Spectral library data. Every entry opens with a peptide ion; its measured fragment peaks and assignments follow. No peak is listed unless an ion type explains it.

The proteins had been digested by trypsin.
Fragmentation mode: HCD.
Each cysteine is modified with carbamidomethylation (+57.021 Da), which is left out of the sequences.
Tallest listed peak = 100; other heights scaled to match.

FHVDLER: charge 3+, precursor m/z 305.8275
```
102.055   3 = imm. E,
110.072   28 = imm. H,
112.087   3 = imm. R-NH3,
120.081   29 = imm. F,
143.579   4 = y2-H2O^2+,
157.109   1 = y1-H2O,
158.092   8 = y1-NH3,
175.119   51 = y1,
209.140   7 = HV-CO internal,
237.135   8 = HV internal,
250.119   2 = b4^2+,
257.140   16 = a2,
285.135   100 = b2,
286.152   41 = y2-H2O,
287.135   7 = y2-NH3,
304.161   64 = y2,
352.161   19 = HVD internal,
366.194   4 = b3-H2O,
384.203   23 = b3,
399.235   2 = y3-H2O,
417.246   14 = y3,
499.230   23 = b4,
514.262   3 = y4-H2O,
532.272   4 = y4,
631.340   1 = y5
```
Reliability: high

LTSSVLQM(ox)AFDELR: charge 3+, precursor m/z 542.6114
```
101.071   16 = imm. Q,
120.081   100 = imm. F,
175.119   43 = y1,
187.144   51 = a2,
215.139   20 = b2,
256.129   18 = SSV-H2O internal,
274.141   10 = SSV internal,
288.203   54 = y2,
417.245   37 = y3,
504.235   11 = y8-H2O^2+,
532.272   54 = y4,
679.343   67 = y5,
750.375   80 = y6,
833.415   45 = y7-CH4SO,
897.412   18 = y7
```
Reliability: high

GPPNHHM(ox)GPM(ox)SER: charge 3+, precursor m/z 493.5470
```
110.072   24 = imm. H,
127.087   100 = a2,
155.082   31 = b2,
175.120   15 = y1,
212.104   5 = PN internal,
234.125   2 = b3-H2O,
252.110   7 = NH internal,
275.126   6 = HH internal,
304.164   2 = y2,
349.163   12 = PNH internal,
391.195   3 = y3,
446.219   2 = PPNH internal,
456.706   6 = y8-CH4SO^2+,
486.221   5 = PNHH internal,
488.704   2 = y8^2+,
525.236   3 = y9-CH4SO^2+,
557.234   2 = y9^2+,
571.285   6 = y5-CH4SO,
628.306   21 = y6-CH4SO,
630.782   17 = y11-CH4SO^2+,
633.261   2 = PNHHM(ox) internal,
635.289   2 = y5,
662.783   10 = y11^2+,
692.306   12 = y6,
775.342   18 = y7-CH4SO,
839.338   5 = y7,
912.403   14 = y8-CH4SO,
976.402   3 = y8
```
Reliability: high